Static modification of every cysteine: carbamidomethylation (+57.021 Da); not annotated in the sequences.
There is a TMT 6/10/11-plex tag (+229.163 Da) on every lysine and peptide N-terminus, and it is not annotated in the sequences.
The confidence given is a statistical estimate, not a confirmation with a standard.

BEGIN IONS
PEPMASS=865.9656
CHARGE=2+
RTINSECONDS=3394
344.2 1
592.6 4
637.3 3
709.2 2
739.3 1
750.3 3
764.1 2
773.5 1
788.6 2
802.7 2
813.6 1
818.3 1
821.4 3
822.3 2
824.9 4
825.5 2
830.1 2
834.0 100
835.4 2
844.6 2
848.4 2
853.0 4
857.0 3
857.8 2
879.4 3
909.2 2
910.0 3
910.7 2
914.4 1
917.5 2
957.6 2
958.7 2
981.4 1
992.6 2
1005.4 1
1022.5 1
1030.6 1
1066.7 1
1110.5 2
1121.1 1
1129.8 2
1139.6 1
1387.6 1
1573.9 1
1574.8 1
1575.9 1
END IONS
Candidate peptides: {"NTM(+15.99)FLEICTK": "high, 99%"}
PTMs: oxidation on M3 | Molecular formula: C70[13C]8H129N15[15N]2O22S2 | Calculated mass: 1729.9149 Da | Precursor mass error: +1.0 ppm | Share of listed intensity explained: 9% | Bond coverage: 4 of 9 | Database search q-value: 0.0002 | From protein: Complement C3 (C3, P01027) | Species: Mus musculus | Measured neutral mass: 1729.917 Da | Order not fixed by the main ion series: N1-M3, F4-L5, C8-K10
Peak identities:
b3+ 592.6
y3+ 637.3
y4+ 750.3
p-H2O++ 857.0
y5+ 879.4

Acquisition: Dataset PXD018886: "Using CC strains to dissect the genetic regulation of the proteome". Species sampled: Mus musculus. The protein sample was treated with trypsin for digestion. The peptide ions were fragmented by CID; the mass spectrometer was Orbitrap Fusion Lumos. The fragment scans are low resolution (about ±0.5 m/z).